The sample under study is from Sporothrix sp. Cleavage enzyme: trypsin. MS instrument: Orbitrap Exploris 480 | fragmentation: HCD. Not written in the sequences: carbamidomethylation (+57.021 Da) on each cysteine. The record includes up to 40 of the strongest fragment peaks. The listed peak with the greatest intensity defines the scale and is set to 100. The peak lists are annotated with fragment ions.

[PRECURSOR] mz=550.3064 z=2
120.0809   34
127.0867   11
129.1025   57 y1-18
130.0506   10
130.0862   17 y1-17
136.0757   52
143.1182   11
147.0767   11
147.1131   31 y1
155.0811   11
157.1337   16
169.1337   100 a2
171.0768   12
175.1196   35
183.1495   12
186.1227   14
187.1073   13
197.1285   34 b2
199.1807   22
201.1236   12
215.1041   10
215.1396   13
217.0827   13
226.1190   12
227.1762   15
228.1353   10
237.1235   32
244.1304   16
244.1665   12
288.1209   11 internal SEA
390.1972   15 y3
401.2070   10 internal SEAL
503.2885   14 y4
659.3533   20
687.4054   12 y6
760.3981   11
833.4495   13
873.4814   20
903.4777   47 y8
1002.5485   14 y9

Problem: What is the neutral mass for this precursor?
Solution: 1098.598 Da, which is the difference m/z − 1.00728 multiplied by 2.

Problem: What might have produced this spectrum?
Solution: PVSEALLNEK, probability 0.99

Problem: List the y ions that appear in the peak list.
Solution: y1, y3, y4, y6, y8 and y9.

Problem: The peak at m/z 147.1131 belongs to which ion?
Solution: The identity of the m/z 147.1131 peak is y1: the last residue (K), charge 1+.

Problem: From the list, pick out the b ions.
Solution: b2.